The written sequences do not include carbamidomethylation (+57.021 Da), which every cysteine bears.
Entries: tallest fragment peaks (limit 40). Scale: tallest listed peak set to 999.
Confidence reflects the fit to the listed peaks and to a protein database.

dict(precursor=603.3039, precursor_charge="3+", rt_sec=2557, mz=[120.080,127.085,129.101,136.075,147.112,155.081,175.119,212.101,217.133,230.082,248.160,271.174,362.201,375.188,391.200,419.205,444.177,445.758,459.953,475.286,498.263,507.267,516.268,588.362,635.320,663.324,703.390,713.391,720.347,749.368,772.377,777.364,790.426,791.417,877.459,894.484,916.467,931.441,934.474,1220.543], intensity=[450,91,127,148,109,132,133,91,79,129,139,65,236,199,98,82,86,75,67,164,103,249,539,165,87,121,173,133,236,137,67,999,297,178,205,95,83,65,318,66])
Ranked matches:
  FRDPFGGPGSSDILNTK [0.99]
Theoretical neutral mass: 1806.8901 Da
Precursor error: -0.1 ppm
Explained intensity: 75%
Cleavages seen: 13 of 16
Protein match: Hypersensitive to pore-forming toxin protein 40 (hpo-40, Q23647)
Residues: 533-549
Species: Caenorhabditis elegans
Stretches of unproven order: F1-D3, P4-F5
Peak annotations: 147.11 y1, 248.16 y2, 362.20 y3, 475.29 y4, 588.36 y5, 703.39 y6, 790.43 y7, 877.46 y8, 934.47 y9, 516.27 y10++, 419.21 b3, 663.32 b5, 720.35 b6, 777.36 b7, 931.44 b9, 1220.54 b12, 129.10 y1-H2O, 916.47 y9-H2O, 507.27 y10-H2O++, 749.37 a7, 127.09 int. GP-CO, 155.08 int. GP, 212.10 int. GGP, 120.08 imm F

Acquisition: Derived from Caenorhabditis elegans. Sample conditions: material: embryos; treatment: heat stress (26 °C); extract: GFP-Trap immunoprecipitation. Proteins were digested with trypsin. MS2 spectra: HCD, acquired on Orbitrap Exploris 480.